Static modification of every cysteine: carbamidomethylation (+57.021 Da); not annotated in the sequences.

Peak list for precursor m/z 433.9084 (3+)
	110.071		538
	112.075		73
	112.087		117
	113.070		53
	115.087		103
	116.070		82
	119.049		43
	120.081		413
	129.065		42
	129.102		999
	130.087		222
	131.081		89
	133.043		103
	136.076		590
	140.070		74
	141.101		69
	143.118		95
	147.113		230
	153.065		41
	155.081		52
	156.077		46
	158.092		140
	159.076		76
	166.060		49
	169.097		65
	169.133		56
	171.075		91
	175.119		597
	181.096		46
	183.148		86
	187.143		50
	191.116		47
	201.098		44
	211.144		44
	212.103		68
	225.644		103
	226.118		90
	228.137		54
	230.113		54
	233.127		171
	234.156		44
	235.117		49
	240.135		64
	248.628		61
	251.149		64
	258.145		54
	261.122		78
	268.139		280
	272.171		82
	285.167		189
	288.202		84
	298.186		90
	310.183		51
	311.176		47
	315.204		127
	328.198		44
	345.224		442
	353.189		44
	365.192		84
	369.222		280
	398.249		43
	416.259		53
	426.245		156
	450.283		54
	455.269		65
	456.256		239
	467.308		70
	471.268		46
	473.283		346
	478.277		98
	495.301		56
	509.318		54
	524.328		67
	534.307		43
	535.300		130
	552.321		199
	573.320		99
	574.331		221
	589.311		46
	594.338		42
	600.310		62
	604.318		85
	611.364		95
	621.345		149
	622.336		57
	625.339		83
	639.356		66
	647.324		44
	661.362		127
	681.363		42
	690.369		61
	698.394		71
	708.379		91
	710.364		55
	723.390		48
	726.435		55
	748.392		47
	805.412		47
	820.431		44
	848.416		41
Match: QRPLGSSTQGLR
Estimated confidence: 0.99
Other candidates: none close
PTMs: none; Chemical formula: C53H94N20O18; Precursor mass error: -1.6 ppm; Cleavages seen: 9 of 11; Residues the ladder does not order: Q1-R2, P3-L4
Peak annotations: 112.087 R-NH3 immonium; 158.092 y(1)-NH3; 175.119 y(1); 240.135 int LGS-H2O; 258.145 int LGS; 268.139 b(2)-NH3; 285.167 b(2); 288.202 y(2); 311.176 b(6)-H2O++; 328.198 y(3)-NH3; 345.224 y(3); 365.192 b(3)-NH3; 455.269 y(4)-H2O; 456.256 y(4)-NH3; 467.308 a(4); 473.283 y(4); 478.277 b(4)-NH3; 495.301 b(4); 524.328 a(5); 535.300 b(5)-NH3; 552.321 b(5); 574.331 y(5); 611.364 a(6); 621.345 b(6)-H2O; 622.336 b(6)-NH3; 639.356 b(6); 661.362 y(6); 708.379 b(7)-H2O; 748.392 y(7); 805.412 y(8)

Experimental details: Recorded for this sample: run type: standard. The method of fragmentation was HCD. Material: synthetic peptides.